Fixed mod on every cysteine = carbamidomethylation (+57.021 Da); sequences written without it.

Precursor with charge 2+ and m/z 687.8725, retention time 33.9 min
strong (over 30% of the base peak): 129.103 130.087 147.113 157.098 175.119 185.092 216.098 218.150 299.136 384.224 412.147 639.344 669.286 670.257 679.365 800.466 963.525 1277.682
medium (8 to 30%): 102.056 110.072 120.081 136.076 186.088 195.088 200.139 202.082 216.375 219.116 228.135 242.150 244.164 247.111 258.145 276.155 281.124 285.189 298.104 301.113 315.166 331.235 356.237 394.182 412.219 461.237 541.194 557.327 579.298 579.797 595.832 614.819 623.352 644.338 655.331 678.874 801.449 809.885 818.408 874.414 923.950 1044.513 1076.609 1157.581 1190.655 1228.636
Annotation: {"147.11": "y1", "218.15": "y2", "331.24": "y3", "557.33": "y5", "800.47": "y7", "963.53": "y8", "1076.61": "y9", "1190.66": "y10", "595.83": "y10++", "1277.68": "y11", "639.34": "y11++", "185.09": "b2", "299.14": "b3", "412.22": "b4", "818.41": "b7", "1044.51": "b9", "1157.58": "b10", "579.30": "b10++", "1228.64": "b11", "614.82": "b11++", "129.10": "y1-H2O", "130.09": "y1-NH3", "200.14": "y2-H2O", "281.12": "b3-H2O", "157.10": "a2", "384.22": "a4", "678.87": "prec-H2O++", "679.37": "prec-NH3++", "202.08": "int. SN", "228.14": "int. NL", "315.17": "int. SNL", "102.06": "imm(E)", "136.08": "imm(Y)", "579.80": "b10++ isotope"}
Proposed peptide: PSNLYSRPELAK
Estimated confidence: 99%
Chemical formula: C61H99N17O19
Monoisotopic mass: 1373.7303 Da
Precursor mass error: +0.1 ppm
Explained intensity: 65%
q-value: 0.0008
Source protein: Light harvesting complex protein (LHCP34, D7FWB9)
Residues: 162-173
Species: Ectocarpus siliculosus
Measured neutral mass: 1373.730 Da
Specificity: one end was not made by the enzyme

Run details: In terms of species, the sample is from Ectocarpus siliculosus. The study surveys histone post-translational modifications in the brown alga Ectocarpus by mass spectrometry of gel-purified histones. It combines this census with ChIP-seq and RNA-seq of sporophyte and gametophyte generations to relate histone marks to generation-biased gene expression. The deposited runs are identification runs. Recorded for this sample: strain: Ec32; material: histones from isolated nuclei; extract: acid-extracted histones, SDS-PAGE gel band, protease digest. Proteolysis: trypsin. Mass spectrometer: Q Exactive HF-X. Fragmentation method: HCD.